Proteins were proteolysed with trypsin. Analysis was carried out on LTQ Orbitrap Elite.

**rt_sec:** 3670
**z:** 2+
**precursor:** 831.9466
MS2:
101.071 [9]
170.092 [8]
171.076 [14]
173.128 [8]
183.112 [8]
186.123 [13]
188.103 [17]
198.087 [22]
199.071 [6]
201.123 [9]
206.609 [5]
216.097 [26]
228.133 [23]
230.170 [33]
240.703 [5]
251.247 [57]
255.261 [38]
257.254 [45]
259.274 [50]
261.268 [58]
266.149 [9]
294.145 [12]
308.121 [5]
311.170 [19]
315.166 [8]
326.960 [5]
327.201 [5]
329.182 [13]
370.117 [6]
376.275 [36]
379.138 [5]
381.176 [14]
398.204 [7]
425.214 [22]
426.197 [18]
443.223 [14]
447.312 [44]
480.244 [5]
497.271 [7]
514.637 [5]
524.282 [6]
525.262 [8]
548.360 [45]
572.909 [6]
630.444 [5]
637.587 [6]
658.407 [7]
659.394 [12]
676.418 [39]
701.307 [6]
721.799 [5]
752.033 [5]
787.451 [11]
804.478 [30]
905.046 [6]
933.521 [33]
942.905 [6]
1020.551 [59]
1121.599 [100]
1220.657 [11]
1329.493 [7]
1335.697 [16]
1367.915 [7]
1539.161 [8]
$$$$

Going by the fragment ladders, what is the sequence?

The neutral mass is 1661.879 Da for the 2+ precursor at m/z 831.9466.

y ions, from the C-terminus, starting at water plus a proton (19.018):
y1 376.275: +357.257 = K(+229.16)
y2 447.312: +71.037 = A
y3 548.360: +101.048 = T
y4 676.418: +128.058 = Q
y5 804.478: +128.060 = Q
y6 933.521: +129.043 = E
y7 1020.551: +87.030 = S
y8 1121.599: +101.048 = T
y9 1220.657: +99.058 = V
Mass difference, last y ion to MH+: 442.23 = residues left unassigned

For the b series, read from the N-terminus and start from a proton (1.007):
b2 216.097: +215.090 = perhaps N + T, or Q + S (order unknown)
b3 329.182: +113.085 = L/I
b4 443.223: +114.041 = N

Combined: [215.090]LNVTSEQQTAK(tmt). These steps give only the mass of each gap. L stands for leucine or isoleucine, which have the same mass.

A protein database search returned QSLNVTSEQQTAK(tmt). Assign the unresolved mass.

215.090: QS, 215.091 by calculation
The peptide's calculated mass is 1661.879 Da.

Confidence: 0.99
Fragment matches: 376.275 (y1 +K(tmt)), 447.312 (y2 +A), 548.360 (y3 +T), 676.418 (y4 +Q), 804.478 (y5 +Q), 933.521 (y6 +E), 1020.551 (y7 +S), 1121.599 (y8 +T), 1220.657 (y9 +V), 216.097 (b2 +QS), 329.182 (b3 +L), 443.223 (b4 +N), 658.407 (y4-H2O), 659.394 (y4-NH3), 787.451 (y5-NH3), 198.087 (b2-H2O), 199.071 (b2-NH3), 311.170 (b3-H2O), 425.214 (b4-H2O), 426.197 (b4-NH3), 524.282 (b5-H2O), 525.262 (b5-NH3), 101.071 (a1), 188.103 (a2), 173.128 (internal SL-CO), 183.112 (internal SL-H2O), 201.123 (internal SL), 228.133 (internal LN), 315.166 (internal SLN), 327.201 (internal LNV), 230.170 (cleaved tag)